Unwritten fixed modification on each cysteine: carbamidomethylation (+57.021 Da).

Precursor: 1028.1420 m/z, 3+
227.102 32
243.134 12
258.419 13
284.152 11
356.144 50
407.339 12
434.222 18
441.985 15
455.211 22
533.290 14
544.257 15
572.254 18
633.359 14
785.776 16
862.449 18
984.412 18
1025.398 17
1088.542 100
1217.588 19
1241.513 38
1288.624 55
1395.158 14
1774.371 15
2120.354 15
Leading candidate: LEEAEPDEAGAEPEEVVAEPETEVVESAK
Confidence: fairly confident
Formula: C130H204N30O56 | Cleavages seen: 10 of 28 | Protein: H/ACA ribonucleoprotein complex subunit DKC1 (dkc1, A0A671YGE6) | Protein positions: 496-524 | Taxon: Sparus aurata | Observed mass: 3081.404 Da
Peak identities:
227.102 32 int EP
243.134 12 b2
258.419 13 unassigned
284.152 11 unassigned
356.144 50 int EPE
407.339 12 unassigned
434.222 18 y4
441.985 15 unassigned
455.211 22 int PEEV
533.290 14 y5
544.257 15 a5
572.254 18 b5
633.359 14 unassigned
785.776 16 unassigned
862.449 18 y8
984.412 18 b9
1025.398 17 unassigned
1088.542 100 y10
1217.588 19 y11
1241.513 38 b12
1288.624 55 y12
1395.158 14 unassigned
1774.371 15 unassigned
2120.354 15 unassigned

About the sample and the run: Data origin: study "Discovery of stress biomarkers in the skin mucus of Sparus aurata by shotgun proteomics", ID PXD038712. Species of origin: Sparus aurata. Recorded for this sample: material: skin mucus; treatment: hypoxia. Cleaved with trypsin. Instrument: Q Exactive.